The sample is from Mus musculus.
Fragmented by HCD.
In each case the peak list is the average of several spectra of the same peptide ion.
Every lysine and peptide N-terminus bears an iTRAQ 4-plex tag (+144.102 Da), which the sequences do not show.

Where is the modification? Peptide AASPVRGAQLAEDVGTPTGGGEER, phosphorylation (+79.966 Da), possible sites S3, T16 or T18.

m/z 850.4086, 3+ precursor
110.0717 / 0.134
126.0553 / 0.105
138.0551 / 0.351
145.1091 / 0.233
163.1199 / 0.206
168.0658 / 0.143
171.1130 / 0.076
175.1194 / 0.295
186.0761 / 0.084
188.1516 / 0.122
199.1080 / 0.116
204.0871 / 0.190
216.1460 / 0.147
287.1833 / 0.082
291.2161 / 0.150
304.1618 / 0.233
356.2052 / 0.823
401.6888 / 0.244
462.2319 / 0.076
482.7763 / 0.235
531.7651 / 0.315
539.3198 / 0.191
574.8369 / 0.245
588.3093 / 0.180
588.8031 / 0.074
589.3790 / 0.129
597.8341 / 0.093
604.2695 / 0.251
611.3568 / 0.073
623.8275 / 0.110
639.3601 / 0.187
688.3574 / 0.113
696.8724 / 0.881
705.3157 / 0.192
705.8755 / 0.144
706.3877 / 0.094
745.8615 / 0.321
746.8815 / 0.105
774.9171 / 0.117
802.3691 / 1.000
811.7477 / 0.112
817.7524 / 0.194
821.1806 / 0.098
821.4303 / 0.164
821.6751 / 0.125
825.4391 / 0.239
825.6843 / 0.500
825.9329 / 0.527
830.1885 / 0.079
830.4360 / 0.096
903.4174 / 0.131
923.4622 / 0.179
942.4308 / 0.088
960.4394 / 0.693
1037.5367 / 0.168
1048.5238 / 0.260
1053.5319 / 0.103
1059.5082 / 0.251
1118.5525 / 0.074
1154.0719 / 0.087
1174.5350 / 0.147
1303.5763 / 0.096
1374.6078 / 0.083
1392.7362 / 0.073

The evidence from b9^2 at 531.7651, b13^2 at 745.8615 and y10 at 960.4394 fits S3 and not T16. The assignment to S3 agrees with b13^2 at 745.8615, y8 at 802.3691 and y10 at 960.4394, while the assignment to T18 does not. The modification is assigned to S3: AAS[+79.9663]PVRGAQLAEDVGTPTGGGEER.

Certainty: very high, 99%
Peak identities:
145.1091,tag ion
171.1130,internal TP-CO
175.1194,y1
188.1516,a1
199.1080,internal TP
216.1460,b1
287.1833,b2
304.1618,y2
356.2052,b3-H3PO4
401.6888,y8^2
482.7763,b9-H3PO4^2
531.7651,b9^2
539.3198,b10-H3PO4^2
574.8369,b11-H3PO4^2
588.3093,b10^2
588.8031,b10^2 iso1
604.2695,y6
623.8275,b11^2
639.3601,b12-H3PO4^2
696.8724,b13-H3PO4^2
705.3157,y7
745.8615,b13^2
774.9171,b15-H3PO4^2
802.3691,y8
817.7524,precursor-H3PO4^3
825.4391,b16-H3PO4^2
903.4174,y9
942.4308,y10-H2O
960.4394,y10
1048.5238,y21^2
1059.5082,y11
1118.5525,y23-H3PO4^2
1174.5350,y12
1303.5763,y13
1374.6078,y14
1392.7362,b13-H3PO4